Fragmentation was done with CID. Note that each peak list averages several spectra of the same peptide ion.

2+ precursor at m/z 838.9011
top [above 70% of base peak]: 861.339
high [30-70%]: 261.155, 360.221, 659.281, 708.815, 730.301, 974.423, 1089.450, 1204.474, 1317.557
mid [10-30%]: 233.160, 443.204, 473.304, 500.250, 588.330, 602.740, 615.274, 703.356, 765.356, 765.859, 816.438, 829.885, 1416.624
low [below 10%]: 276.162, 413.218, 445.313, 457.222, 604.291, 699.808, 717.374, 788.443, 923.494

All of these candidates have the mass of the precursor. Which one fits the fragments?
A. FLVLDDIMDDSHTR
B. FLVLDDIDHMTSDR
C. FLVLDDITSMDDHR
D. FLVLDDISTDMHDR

A, which is FLVLDDIMDDSHTR. In terms of matched b and y ions, the counts are 21 for A, 16 for B, 16 for C and 16 for D.

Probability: 0.99
Fragment annotation:
276.162	y2 +TR
413.218	y3 +H
500.250	y4 +S
615.274	y5 +D
730.301	y6 +D
861.339	y7 +M
974.423	y8 +I
1089.450	y9 +D
1204.474	y10 +D
602.740	y10^2+
1317.557	y11 +L
659.281	y11^2+
1416.624	y12 +V
708.815	y12^2+
765.356	y13^2+ +L
261.155	b2 +FL
360.221	b3 +V
473.304	b4 +L
588.330	b5 +D
703.356	b6 +D
816.438	b7 +I
699.808	y12-H2O^2+
233.160	a2
445.313	a4
788.443	a7
829.885	precursor-H2O^2+
443.204	VLDD internal
457.222	LDDI internal
765.859	y13^2+ iso1